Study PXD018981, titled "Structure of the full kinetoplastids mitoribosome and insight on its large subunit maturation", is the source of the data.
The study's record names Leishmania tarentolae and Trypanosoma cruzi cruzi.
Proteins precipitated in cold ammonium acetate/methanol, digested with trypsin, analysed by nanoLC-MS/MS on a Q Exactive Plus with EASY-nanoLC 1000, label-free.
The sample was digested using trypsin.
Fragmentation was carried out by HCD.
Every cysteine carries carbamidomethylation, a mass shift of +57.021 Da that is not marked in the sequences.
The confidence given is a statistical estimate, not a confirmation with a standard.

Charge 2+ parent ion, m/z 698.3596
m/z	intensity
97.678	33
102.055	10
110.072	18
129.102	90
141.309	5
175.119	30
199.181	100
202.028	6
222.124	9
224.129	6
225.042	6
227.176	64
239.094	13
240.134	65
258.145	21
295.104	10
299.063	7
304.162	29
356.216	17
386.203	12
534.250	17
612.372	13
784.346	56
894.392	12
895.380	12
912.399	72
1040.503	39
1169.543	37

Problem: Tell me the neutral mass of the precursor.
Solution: (m/z − 1.00728) × 2 = 1394.705 Da.

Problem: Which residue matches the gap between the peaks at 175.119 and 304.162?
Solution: Peak-to-peak difference 129.043; matches glutamate (E), residue mass 129.043.

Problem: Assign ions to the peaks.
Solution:
  199.181 a2
  912.399 y7
  240.134 int. EK-H2O
  227.176 b2
  784.346 y6
  1040.503 y8
  1169.543 y9
  175.119 y1
  304.162 y2
  258.145 int. EK
  356.216 b3
  534.250 y4
  612.372 b5
  386.203 int. EKQ
  895.380 y7-NH3
  894.392 y7-H2O
  102.055 imm E

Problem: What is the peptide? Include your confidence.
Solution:
#1 LLEKQSYTEER: very strong

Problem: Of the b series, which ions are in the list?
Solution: b2, b3 and b5.

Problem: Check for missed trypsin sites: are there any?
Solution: 1 missed: after K4.

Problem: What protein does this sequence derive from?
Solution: Ribosomal protein L9 domain-containing protein (LtaPh_0802300, A0A640K9C0, Leishmania tarentolae), residues 188 to 198.